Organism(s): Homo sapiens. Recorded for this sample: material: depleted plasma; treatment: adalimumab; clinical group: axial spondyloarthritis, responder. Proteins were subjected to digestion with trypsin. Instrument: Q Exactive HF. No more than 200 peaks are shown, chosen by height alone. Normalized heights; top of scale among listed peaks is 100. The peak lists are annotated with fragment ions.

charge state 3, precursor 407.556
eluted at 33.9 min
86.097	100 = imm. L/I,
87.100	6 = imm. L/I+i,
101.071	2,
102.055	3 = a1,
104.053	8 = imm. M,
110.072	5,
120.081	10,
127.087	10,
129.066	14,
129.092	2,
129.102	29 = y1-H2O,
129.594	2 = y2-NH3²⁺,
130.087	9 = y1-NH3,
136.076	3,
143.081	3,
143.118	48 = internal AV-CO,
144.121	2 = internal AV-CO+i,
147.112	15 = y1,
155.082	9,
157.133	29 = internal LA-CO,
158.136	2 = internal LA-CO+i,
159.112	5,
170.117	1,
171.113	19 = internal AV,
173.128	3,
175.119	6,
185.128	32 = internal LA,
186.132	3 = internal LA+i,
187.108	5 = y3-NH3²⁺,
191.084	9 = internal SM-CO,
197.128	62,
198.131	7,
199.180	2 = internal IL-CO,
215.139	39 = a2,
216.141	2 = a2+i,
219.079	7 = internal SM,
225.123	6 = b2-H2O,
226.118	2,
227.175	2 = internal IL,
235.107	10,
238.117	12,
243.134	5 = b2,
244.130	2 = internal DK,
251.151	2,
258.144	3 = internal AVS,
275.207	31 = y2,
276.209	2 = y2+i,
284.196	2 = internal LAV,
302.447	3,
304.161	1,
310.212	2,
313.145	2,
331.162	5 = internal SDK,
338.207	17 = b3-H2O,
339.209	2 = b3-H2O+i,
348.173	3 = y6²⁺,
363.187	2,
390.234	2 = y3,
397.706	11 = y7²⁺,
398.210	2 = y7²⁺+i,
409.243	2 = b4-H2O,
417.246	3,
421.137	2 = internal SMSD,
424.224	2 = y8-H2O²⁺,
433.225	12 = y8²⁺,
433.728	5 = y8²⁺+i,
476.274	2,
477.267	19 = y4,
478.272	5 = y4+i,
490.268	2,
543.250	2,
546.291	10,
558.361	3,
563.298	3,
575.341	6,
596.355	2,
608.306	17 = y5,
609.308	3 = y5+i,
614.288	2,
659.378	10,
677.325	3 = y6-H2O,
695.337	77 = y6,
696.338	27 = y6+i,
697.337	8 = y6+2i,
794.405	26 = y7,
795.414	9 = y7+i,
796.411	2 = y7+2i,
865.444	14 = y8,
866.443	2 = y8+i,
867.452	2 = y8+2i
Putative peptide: EILAVSMSDKK (confident)
Modifications: none | Elemental formula: C52H93N13O18S | Calculated mass: 1219.6482 Da | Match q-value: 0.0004 | Protein match: Complement C3 (C3, P01024) | Taxon: Homo sapiens | Precursor neutral mass: 1219.646 Da